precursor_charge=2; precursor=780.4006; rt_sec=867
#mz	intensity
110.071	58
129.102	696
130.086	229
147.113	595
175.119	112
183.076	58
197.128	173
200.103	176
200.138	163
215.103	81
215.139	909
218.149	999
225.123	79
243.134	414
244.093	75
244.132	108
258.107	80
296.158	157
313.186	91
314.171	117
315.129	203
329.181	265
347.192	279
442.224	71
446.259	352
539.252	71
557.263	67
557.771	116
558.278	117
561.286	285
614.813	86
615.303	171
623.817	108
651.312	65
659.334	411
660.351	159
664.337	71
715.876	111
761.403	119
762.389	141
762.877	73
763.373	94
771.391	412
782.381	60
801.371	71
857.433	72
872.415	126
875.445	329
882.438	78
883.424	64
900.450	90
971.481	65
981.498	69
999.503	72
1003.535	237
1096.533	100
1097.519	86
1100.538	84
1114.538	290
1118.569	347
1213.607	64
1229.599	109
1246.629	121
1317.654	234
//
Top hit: EIAQDKNTVDVEAK
Match probability: 0.99
Modifications: none; Formula: C65H110N18O26; Theoretical neutral mass: 1558.7839 Da; Error: +1.8 ppm; Cleavages seen: 13 of 13; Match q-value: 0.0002; Precursor neutral mass: 1558.787 Da
Assignments:
147.113 y1
218.149 y2
347.192 y3
446.259 y4
561.286 y5
660.351 y6
761.403 y7
875.445 y8
1003.535 y9
1118.569 y10
1246.629 y11
623.817 y11^2+
1317.654 y12
659.334 y12^2+
715.876 y13^2+
243.134 b2
314.171 b3
442.224 b4
557.263 b5
900.450 b8
999.503 b9
1114.538 b10
557.771 b10^2+
1213.607 b11
129.102 y1-H2O
130.086 y1-NH3
200.138 y2-H2O
329.181 y3-H2O
857.433 y8-H2O
1229.599 y11-NH3
614.813 y11-H2O^2+
615.303 y11-NH3^2+
225.123 b2-H2O
296.158 b3-H2O
539.252 b5-H2O
882.438 b8-H2O
883.424 b8-NH3
981.498 b9-H2O
1096.533 b10-H2O
1097.519 b10-NH3
215.139 a2
771.391 p-H2O^2+
200.103 internal AQ
215.103 internal VD
244.093 internal QD
313.186 internal IAQ
315.129 internal AQD
558.278 b10^2+ M+1

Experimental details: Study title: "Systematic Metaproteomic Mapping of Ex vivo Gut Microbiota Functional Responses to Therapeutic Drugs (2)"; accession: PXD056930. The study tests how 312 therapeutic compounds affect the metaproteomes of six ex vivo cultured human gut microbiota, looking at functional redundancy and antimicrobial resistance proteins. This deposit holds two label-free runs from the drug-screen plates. Sample details: organism: human gut metagenome; material: feces (ex vivo cultured gut microbiota). The protease used was trypsin. Instrument: Orbitrap Exploris 480; fragmentation: HCD.